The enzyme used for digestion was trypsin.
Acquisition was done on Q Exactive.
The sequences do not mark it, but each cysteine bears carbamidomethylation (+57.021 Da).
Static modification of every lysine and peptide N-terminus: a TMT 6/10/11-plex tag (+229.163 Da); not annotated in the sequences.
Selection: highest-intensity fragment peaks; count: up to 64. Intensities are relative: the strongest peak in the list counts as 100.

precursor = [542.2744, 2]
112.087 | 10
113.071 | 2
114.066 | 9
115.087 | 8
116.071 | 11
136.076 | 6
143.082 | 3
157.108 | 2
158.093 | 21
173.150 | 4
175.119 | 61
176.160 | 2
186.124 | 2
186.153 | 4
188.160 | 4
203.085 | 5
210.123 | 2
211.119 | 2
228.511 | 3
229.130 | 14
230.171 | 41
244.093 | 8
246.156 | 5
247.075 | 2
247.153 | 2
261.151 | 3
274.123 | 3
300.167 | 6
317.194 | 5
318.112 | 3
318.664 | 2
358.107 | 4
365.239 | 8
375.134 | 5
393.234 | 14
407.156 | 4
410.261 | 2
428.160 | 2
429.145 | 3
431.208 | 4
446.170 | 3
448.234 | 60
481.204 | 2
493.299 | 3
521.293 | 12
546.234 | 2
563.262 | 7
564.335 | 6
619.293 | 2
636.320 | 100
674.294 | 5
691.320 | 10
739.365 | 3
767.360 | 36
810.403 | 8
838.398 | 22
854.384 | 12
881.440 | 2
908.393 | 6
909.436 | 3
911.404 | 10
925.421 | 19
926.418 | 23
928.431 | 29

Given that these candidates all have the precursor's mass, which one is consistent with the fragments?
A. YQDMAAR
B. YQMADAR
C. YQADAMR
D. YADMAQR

A, peptide YQDMAAR. b and y ions matched: 12 for A, 8 for B, 6 for C and 4 for D.

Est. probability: 99%
Annotation: 175.12 y1, 246.16 y2, 317.19 y3, 448.23 y4, 563.26 y5, 691.32 y6, 393.23 b1, 521.29 b2, 636.32 b3, 767.36 b4, 838.40 b5, 909.44 b6, 157.11 y1-H2O, 158.09 y1-NH3, 229.13 y2-NH3, 300.17 y3-NH3, 431.21 y4-NH3, 546.23 y5-NH3, 674.29 y6-NH3, 619.29 b3-NH3, 365.24 a1, 493.30 a2, 739.37 a4, 810.40 a5, 881.44 a6, 115.09 AA-CO internal, 143.08 AA internal, 203.09 MA internal, 244.09 QD internal, 247.08 DM internal, 274.12 MAA internal, 318.11 DMA internal, 375.13 QDM internal, 446.17 QDMA internal, 112.09 R-NH3 immonium, 136.08 Y immonium, 230.17 cleaved tag